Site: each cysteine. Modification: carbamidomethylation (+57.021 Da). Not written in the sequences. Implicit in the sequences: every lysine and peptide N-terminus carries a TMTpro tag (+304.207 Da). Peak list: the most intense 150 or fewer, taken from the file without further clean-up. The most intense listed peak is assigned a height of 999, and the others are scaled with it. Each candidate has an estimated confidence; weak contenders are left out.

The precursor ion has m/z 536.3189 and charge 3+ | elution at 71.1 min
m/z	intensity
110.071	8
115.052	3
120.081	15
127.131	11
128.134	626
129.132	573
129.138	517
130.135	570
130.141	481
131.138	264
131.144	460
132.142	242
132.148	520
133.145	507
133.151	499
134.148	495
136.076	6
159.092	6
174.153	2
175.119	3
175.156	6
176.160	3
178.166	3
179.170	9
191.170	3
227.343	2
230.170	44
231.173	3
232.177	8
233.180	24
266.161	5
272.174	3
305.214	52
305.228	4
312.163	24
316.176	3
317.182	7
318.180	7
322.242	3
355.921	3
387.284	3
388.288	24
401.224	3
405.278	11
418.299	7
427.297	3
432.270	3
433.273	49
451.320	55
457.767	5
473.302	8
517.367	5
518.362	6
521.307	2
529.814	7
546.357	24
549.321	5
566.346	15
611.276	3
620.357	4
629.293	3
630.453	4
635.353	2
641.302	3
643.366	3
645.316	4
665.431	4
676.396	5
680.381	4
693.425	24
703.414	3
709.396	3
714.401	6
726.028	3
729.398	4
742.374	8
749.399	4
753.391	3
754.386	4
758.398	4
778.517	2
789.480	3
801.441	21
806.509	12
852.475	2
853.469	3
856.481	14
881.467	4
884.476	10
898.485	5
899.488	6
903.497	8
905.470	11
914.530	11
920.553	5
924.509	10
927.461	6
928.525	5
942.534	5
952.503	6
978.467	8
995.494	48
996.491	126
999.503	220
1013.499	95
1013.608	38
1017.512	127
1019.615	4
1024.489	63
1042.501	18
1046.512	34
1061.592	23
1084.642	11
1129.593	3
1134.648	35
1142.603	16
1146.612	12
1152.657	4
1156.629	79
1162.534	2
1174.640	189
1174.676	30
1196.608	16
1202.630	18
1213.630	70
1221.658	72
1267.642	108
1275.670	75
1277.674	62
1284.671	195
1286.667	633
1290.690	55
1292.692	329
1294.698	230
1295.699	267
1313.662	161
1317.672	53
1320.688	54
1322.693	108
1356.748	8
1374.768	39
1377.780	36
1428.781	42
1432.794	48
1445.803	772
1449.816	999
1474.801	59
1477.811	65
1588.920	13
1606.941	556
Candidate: QIFLGGVDK with a sodium ion in place of a proton (+21.982 Da) (unlocalised)
Conf.: uncertain, 40%
Other candidates: none close
Measured neutral mass: 1605.935 Da
Peaks accounted for:
y1+	451.320
y5+	801.441
y5++	401.224
y6+	914.530
y6++	457.767
y7+	1061.592
y8+	1174.676
b1+	433.273
b2+	546.357
b3+	693.425
b4+	806.509
b6+	920.553
b7+	1019.615
b8+	1156.629
b3-NH3+	676.396
b4-NH3+	789.480
a1+	405.278
a2+	518.362
a3+	665.431
a4+	778.517
parent+	1606.941
imm(F)	120.081
whole tag	305.214
reporter ion	127.131
reporter ion	128.134
reporter ion	129.132
reporter ion	129.138
reporter ion	130.135
reporter ion	130.141
reporter ion	131.138
reporter ion	131.144
reporter ion	132.142
reporter ion	132.148
reporter ion	133.145
reporter ion	133.151
reporter ion	134.148

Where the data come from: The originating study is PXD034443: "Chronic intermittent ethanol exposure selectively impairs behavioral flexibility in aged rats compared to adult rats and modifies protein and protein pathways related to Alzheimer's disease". The sample material stems from Rattus norvegicus. Recorded for this sample: material: hippocampus; time: aged (70 weeks old at start); tmt mix: ethanol gavage and water gavage rats; fraction: 14. The enzyme used for digestion was trypsin. Tandem mass spectra were obtained on Q Exactive HF.